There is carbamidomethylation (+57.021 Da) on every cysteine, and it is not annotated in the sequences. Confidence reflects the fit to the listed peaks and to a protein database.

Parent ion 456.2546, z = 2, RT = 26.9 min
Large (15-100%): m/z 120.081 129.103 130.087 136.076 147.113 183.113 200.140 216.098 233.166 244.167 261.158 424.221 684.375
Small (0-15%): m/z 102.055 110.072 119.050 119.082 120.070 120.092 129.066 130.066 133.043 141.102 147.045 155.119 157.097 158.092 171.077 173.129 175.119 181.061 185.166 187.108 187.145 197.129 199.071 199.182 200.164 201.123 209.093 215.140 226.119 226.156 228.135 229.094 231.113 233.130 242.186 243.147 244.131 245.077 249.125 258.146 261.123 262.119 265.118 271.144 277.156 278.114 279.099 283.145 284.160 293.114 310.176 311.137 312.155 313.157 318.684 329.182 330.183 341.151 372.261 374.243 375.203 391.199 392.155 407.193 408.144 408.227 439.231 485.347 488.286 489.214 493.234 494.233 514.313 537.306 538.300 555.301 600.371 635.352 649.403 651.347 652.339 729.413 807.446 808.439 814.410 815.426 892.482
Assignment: NIFLYNK, probability 0.45; alternatively NLFIYNK, probability 0.45
The sequence fits with Ile and with Leu.
Observed mass: 910.495 Da
Matched peaks for the leading candidate: 120.081 -> imm(F), 129.103 -> y1-18, 130.087 -> y1-17, 136.076 -> imm(Y), 147.113 -> y1, 200.140 -> a2, 228.135 -> b2, 243.147 -> y2-18, 244.131 -> y2-17, 261.158 -> y2, 277.156 -> LY internal, 278.114 -> YN internal, 374.243 -> IFL internal, 375.203 -> b3, 391.199 -> LYN internal, 407.193 -> y3-17, 424.221 -> y3, 488.286 -> b4, 537.306 -> y4, 651.347 -> b5, 684.375 -> y5

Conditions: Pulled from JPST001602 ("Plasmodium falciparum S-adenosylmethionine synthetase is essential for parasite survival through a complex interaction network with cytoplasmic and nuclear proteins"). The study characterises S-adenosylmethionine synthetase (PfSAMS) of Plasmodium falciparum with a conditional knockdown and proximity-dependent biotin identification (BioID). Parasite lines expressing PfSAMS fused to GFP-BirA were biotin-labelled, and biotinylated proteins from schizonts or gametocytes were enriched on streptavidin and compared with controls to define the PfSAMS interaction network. Recorded for this sample: organism: Plasmodium falciparum; strain: NF54; extract: streptavidin pull-down of biotinylated proteins; method: nanoLC-MS/MS Orbitrap Exploris 480 DDA positive mode. The sample was digested using trypsin. Peptides were fragmented with HCD.